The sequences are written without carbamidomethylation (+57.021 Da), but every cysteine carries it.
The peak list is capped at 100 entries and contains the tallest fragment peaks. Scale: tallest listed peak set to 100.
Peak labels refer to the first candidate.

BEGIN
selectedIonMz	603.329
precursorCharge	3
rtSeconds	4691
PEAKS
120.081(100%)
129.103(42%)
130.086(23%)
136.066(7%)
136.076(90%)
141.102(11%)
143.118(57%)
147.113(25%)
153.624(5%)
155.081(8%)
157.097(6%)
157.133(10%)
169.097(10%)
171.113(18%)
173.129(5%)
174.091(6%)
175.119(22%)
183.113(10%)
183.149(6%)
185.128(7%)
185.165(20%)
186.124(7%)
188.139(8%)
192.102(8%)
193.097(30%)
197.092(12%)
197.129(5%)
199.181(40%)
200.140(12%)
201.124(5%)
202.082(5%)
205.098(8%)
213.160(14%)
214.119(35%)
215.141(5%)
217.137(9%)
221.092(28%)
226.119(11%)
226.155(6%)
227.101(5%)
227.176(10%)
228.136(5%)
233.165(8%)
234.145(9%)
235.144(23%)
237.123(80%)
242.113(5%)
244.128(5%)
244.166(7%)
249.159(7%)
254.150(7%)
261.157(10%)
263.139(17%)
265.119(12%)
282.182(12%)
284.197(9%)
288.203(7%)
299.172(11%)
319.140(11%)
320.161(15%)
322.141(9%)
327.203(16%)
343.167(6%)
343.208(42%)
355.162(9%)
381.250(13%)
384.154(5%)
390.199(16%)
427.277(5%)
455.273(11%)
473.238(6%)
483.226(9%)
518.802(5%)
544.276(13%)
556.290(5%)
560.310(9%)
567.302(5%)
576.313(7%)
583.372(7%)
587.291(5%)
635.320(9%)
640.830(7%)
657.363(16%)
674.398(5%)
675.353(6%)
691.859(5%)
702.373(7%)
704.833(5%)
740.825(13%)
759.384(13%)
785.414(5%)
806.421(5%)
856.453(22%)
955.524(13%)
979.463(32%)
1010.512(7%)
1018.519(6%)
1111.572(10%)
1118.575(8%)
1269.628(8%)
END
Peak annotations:
- immonium F, 120.08
- y(1)-H2O, 129.10
- y(1)-NH3, 130.09
- y(1), 147.11
- a(2), 186.12
- b(2)-NH3, 197.09
- b(2), 214.12
- y(2), 234.15
- b(3), 327.20
- y(10)^2, 556.29
- y(12)^2, 635.32
- y(13)^2, 691.86
- y(7), 806.42
- y(9), 1010.51
- y(10), 1111.57
- y(12), 1269.63
Call: VNLVIGTTGFTKDDISK
Estimated confidence: 0.99
Not ruled out: none
Intensity explained: 23%; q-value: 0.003; Observed mass: 1806.965 Da; Residues the ladder does not order: V1-N2, G6-T7, G9-F10, T11-I15

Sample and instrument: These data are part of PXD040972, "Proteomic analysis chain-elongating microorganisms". Experimental condition: organism: Clostridium kluyveri-dominated enrichment culture; material: cell pellet; medium: mineral medium. The digestion used trypsin. Tandem mass spectra were obtained on Q Exactive by means of HCD fragmentation.